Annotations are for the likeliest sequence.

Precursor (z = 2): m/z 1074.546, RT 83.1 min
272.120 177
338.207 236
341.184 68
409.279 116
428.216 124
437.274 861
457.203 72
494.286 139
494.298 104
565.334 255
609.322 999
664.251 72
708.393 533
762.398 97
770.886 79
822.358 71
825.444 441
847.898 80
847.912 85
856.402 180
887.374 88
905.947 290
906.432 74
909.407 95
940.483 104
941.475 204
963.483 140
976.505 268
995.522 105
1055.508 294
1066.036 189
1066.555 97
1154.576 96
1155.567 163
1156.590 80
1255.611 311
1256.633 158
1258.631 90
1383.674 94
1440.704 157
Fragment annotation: b6 = 609.322; b4 = 437.274; b7 = 708.393; y7 = 825.444; y11 = 1255.611; y9 = 1055.508; y17++ = 905.947; b10-H2O = 976.505; y5 = 565.334; b3 = 338.207; p-NH3++ = 1066.036; y16++ = 856.402; y13 = 1440.704; a4 = 409.279; b5 = 494.298; y8 = 940.483; y10 = 1154.576; y12 = 1383.674; y16-NH3++ = 847.898
Peptide: [Glu->pyro-Glu]-EILVGDVGQTVDDPYATFVK (75%)
Observed mass: 2147.077 Da

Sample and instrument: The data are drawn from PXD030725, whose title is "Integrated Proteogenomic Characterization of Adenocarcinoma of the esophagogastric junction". Sample organism: Homo sapiens. The sample: material: esophagogastric junction tissue. The digest was prepared with trypsin. The measurements were made on autoflex.